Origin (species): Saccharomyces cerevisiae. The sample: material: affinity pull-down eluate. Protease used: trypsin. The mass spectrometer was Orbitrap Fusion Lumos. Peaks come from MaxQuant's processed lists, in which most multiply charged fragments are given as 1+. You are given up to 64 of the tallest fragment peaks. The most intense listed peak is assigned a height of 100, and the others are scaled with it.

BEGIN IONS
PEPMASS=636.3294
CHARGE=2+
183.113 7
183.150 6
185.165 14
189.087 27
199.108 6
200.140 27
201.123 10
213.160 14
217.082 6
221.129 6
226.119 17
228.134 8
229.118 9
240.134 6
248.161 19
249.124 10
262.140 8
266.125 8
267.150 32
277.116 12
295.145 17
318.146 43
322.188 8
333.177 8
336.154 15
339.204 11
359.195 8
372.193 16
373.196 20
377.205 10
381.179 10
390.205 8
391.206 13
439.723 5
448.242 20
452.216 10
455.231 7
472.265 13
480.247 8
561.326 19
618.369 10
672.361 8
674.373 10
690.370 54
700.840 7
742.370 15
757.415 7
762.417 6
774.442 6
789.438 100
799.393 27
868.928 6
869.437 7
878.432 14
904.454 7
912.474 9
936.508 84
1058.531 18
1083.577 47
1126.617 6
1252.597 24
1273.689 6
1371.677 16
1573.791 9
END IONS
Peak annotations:
- y2, 248.16
- y3, 377.21
- y4, 448.24
- y5, 561.33
- y6, 690.37
- y7, 789.44
- y8, 936.51
- y9, 1083.58
- b2, 189.09
- b3, 336.15
- y3-H2O, 359.20
- y6-H2O, 672.36
- b3-H2O, 318.15
- int(VE-CO), 201.12
- int(TF-CO), 221.13
- int(VE), 229.12
- int(TF), 249.12
- int(FF-CO), 267.15
- int(FF), 295.15
Assignment: STFFVELAETK
ID confidence: very strong
Modifications: none
Molecular formula: C59H90N12O19
Monoisotopic mass: 1270.6445 Da
Precursor error: -0.2 ppm
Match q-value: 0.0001
From protein: DNA mismatch repair protein MSH6 (MSH6, Q03834)
Location: 1036-1046
Taxon: Saccharomyces cerevisiae